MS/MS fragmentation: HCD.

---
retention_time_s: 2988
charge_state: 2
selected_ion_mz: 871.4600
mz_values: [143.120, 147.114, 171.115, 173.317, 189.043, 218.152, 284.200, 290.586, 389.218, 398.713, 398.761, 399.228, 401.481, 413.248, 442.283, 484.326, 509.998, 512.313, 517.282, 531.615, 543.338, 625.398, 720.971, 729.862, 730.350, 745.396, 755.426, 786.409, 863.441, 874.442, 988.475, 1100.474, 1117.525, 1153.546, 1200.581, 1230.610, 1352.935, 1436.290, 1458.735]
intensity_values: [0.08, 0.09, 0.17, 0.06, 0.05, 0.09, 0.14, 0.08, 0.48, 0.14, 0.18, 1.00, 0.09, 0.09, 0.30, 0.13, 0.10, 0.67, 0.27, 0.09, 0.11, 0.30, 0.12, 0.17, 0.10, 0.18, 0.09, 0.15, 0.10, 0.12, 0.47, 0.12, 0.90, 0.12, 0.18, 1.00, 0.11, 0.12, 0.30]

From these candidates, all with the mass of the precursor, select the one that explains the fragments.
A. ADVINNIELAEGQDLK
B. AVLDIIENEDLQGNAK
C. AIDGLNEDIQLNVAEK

The answer is B.

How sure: 99%
Labelled peaks: y1 +K at 147.114; y2 +A at 218.152; y4 +GN at 389.218; y5 +Q at 517.282; y7 +DL at 745.396; y8 +E at 874.442; y9 +N at 988.475; y10 +E at 1117.525; y11 +I at 1230.610; y13 +DI at 1458.735; y13(2+) at 729.862; y14(2+) +L at 786.409; b2 +AV at 171.115; b3 +L at 284.200; b4 +D at 399.228; b5 +I at 512.313; b6 +I at 625.398; a2 at 143.120